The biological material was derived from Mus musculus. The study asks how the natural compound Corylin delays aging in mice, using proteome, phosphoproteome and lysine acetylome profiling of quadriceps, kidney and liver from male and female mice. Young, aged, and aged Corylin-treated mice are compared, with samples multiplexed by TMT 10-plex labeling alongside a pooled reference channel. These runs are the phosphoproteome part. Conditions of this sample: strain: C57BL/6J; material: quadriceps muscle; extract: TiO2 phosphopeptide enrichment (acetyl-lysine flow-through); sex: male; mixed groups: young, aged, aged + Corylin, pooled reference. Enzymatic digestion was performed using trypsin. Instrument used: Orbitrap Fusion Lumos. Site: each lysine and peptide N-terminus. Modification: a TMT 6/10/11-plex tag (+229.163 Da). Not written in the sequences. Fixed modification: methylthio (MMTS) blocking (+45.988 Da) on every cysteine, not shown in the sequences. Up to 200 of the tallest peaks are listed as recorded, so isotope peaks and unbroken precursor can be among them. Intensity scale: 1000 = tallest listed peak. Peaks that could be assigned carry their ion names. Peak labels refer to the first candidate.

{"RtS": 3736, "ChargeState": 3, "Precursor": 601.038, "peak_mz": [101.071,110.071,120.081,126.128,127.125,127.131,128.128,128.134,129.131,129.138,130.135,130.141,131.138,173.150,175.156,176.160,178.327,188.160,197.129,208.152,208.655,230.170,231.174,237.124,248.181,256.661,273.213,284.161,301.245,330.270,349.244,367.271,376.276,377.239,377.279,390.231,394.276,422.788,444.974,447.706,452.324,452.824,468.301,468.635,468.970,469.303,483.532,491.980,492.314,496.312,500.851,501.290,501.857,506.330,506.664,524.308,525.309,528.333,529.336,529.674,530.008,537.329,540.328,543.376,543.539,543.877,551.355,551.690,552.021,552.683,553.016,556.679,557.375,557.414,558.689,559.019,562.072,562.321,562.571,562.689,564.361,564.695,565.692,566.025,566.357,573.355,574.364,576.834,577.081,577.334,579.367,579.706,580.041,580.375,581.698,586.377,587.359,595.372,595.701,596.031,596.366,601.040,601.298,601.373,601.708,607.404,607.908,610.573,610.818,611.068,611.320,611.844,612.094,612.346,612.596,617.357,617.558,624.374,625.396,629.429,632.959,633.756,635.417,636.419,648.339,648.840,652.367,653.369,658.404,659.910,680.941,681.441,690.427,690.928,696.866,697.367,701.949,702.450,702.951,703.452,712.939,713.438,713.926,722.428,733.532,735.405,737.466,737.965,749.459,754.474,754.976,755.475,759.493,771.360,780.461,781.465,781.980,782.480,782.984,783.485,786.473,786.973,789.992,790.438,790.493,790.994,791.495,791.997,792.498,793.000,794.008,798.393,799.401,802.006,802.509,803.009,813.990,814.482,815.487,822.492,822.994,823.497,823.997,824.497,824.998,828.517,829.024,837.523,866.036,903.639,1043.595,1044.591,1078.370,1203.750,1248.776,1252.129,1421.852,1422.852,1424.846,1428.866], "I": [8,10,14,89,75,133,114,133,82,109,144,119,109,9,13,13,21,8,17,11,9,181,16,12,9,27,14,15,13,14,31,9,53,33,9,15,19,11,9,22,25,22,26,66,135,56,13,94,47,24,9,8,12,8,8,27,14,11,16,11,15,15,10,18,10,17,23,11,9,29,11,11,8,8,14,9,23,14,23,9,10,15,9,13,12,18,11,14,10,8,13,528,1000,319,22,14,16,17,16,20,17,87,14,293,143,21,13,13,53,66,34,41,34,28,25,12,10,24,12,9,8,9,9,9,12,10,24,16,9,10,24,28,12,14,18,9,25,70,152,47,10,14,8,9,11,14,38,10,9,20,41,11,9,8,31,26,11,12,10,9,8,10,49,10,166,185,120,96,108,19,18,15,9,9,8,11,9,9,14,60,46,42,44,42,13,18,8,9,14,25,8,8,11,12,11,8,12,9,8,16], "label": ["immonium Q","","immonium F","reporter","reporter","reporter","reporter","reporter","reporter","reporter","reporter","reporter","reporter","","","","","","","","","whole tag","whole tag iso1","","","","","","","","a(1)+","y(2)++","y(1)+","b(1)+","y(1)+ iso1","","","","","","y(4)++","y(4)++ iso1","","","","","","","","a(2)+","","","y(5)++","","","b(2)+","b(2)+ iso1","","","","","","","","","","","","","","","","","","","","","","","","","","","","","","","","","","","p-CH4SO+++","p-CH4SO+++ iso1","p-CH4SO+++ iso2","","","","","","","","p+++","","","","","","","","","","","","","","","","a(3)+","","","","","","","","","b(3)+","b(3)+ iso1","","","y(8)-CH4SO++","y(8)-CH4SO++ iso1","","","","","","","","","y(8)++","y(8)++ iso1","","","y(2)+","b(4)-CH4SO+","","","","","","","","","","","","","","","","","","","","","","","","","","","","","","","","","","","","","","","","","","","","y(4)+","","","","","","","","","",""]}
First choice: FFQM[Oxidation]VGLKK
ID confidence: good, 90%
Mods: oxidation on M4; Molecular formula: C77[13C]12H144N15[15N]3O18S; Calculated mass: 1800.0940 Da; Cleavages seen: 7 of 8; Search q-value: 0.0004; Taxon: Mus musculus; Observed mass: 1800.092 Da; Order taken from the database: G6-L7